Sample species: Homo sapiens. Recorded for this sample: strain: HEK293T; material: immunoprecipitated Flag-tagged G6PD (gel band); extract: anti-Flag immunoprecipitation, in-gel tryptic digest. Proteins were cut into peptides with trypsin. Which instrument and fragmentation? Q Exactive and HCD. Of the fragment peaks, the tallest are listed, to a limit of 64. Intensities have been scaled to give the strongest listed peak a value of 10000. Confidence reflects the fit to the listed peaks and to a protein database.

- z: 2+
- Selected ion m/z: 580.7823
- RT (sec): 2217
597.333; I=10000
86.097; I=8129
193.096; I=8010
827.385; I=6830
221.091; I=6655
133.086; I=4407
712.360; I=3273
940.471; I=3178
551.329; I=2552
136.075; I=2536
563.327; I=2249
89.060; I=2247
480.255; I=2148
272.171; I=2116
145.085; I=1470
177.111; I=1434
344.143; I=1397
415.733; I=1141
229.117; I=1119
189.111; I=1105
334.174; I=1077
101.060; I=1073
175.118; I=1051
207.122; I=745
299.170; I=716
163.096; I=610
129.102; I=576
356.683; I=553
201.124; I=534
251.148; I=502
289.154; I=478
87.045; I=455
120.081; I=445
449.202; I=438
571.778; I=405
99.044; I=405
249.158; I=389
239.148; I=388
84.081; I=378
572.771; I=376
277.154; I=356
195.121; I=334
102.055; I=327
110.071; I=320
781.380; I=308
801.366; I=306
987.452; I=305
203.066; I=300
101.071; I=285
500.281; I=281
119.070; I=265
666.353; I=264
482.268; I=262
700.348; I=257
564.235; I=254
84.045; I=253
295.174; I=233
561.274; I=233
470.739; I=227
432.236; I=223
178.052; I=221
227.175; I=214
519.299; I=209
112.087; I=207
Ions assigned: [(86.097, "imm(L/I)"), (112.087, "imm(R-NH3)"), (136.075, "imm(Y)"), (175.118, "y1"), (193.096, "a2"), (201.124, "int. LD-CO"), (221.091, "b2"), (229.117, "int. LD"), (249.158, "int. YL-CO"), (272.171, "y2"), (277.154, "int. YL"), (299.170, "y5++"), (334.174, "b3"), (344.143, "int. LDD"), (356.683, "y6++"), (449.202, "b4"), (470.739, "y8++"), (482.268, "y4-H2O"), (500.281, "y4"), (571.778, "precursor-H2O++"), (597.333, "y5"), (712.360, "y6"), (827.385, "y7"), (940.471, "y8")]
Best hit: GYLDDPT(+27.99)VPR
Estimated confidence: fairly confident
Modifications: formylation on T7
Formula: C51H77N13O18
Theoretical neutral mass: 1159.5510 Da
Error: -0.8 ppm
Share of listed intensity explained: 66%
Cleavages seen: 7 of 9
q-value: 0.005
Observed mass: 1159.550 Da
Residues whose order the peaks leave open: G1-Y2, T7-V8